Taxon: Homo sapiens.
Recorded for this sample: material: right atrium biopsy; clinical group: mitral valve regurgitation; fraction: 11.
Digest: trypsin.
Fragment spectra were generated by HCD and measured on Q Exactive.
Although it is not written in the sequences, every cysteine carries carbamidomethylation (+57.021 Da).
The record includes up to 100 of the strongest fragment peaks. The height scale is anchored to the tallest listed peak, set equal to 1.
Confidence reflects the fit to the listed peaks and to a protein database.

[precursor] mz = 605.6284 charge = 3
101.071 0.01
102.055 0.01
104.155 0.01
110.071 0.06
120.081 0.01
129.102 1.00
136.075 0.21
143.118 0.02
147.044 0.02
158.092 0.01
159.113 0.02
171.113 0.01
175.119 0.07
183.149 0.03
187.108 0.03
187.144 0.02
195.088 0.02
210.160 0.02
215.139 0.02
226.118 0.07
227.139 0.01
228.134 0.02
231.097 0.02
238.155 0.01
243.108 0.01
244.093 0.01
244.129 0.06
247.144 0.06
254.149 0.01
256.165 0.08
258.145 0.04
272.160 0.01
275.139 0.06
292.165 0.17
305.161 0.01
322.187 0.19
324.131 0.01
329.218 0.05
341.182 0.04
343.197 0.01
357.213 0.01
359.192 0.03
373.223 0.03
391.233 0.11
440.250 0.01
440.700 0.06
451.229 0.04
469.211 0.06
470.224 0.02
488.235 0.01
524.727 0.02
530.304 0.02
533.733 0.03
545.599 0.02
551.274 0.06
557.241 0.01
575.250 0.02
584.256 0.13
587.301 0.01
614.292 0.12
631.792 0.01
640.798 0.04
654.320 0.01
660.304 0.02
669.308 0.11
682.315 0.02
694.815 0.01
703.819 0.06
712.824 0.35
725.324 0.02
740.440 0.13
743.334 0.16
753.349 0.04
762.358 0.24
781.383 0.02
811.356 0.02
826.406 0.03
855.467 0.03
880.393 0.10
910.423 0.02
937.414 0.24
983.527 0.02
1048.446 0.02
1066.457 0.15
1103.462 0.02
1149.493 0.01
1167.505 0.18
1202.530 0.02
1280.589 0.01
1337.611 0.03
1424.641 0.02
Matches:
1) YKVSGLTEGHEYEFR (0.99)
Molecular formula: C82H119N21O26
Calculated mass: 1813.8635 Da
Intensity explained: 68%
Taxon: Homo sapiens
Fragment assignments: 175.119 y1 | 322.187 y2 | 451.229 y3 | 226.118 y3²⁺ | 614.292 y4 | 743.334 y5 | 880.393 y6 | 440.700 y6²⁺ | 937.414 y7 | 469.211 y7²⁺ | 1066.457 y8 | 533.733 y8²⁺ | 1167.505 y9 | 584.256 y9²⁺ | 1280.589 y10 | 640.798 y10²⁺ | 1337.611 y11 | 669.308 y11²⁺ | 1424.641 y12 | 712.824 y12²⁺ | 762.358 y13²⁺ | 826.406 y14²⁺ | 551.274 y14³⁺ | 292.165 b2 | 391.233 b3 | 158.092 y1-NH3 | 305.161 y2-NH3 | 725.324 y5-H2O | 1048.446 y8-H2O | 524.727 y8-H2O²⁺ | 1149.493 y9-H2O | 575.250 y9-H2O²⁺ | 631.792 y10-H2O²⁺ | 660.304 y11-H2O²⁺ | 703.819 y12-H2O²⁺ | 753.349 y13-H2O²⁺ | 275.139 b2-NH3 | 373.223 b3-H2O | 143.118 GL-CO internal | 159.113 VS-CO internal | 171.113 GL internal | 187.108 VS internal | 187.144 LT-CO internal | 195.088 GH internal | 215.139 LT internal | 231.097 TE internal | 244.129 VSG internal | 254.149 GLT-H2O internal | 258.145 SGL internal | 272.160 GLT internal | 324.131 EGH internal | 357.213 VSGL internal | 359.192 SGLT internal | 102.055 imm(E) | 110.071 imm(H) | 120.081 imm(F) | 136.075 imm(Y)